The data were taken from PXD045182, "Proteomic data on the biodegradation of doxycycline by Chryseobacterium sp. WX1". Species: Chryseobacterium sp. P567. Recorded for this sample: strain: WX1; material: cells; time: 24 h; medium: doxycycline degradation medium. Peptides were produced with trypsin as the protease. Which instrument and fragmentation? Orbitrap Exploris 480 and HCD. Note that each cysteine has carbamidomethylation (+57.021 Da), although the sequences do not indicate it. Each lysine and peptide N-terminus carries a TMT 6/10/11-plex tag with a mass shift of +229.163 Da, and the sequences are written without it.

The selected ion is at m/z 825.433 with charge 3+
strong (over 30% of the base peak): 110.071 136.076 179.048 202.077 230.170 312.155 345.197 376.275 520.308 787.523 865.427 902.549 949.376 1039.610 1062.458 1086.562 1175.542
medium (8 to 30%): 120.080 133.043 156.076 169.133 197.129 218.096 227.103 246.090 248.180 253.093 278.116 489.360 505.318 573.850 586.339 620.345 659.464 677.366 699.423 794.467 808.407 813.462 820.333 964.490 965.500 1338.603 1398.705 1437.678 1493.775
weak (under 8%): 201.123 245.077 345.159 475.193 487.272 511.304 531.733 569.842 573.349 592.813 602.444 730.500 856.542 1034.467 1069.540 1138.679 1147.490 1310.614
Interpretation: EAGVINTGDPVDIVGMGDEK (almost certain)
Modifications: only the fixed ones | Chemical formula: C100[13C]8H178N24[15N]2O37S | Protein: Elongation factor Tu (tuf, A0A1Z3W546) | Position in protein: 241-260 | Residues the ladder does not order: E1-G3, T7-D9, P10-I13
Peaks accounted for: tag ion = 230.170 | int GMG = 246.090 | int DPV = 312.155 | int VGMG = 345.159 | y1 = 376.275 | b3 = 487.272 | y2 = 505.318 | b4 = 586.339 | y3 = 620.345 | y4 = 677.366 | b5 = 699.423 | y5 = 808.407 | b6 = 813.462 | y6 = 865.427 | y7 = 964.490 | b9-NH3 = 1069.540 | b9 = 1086.562 | b13-NH3 = 1493.775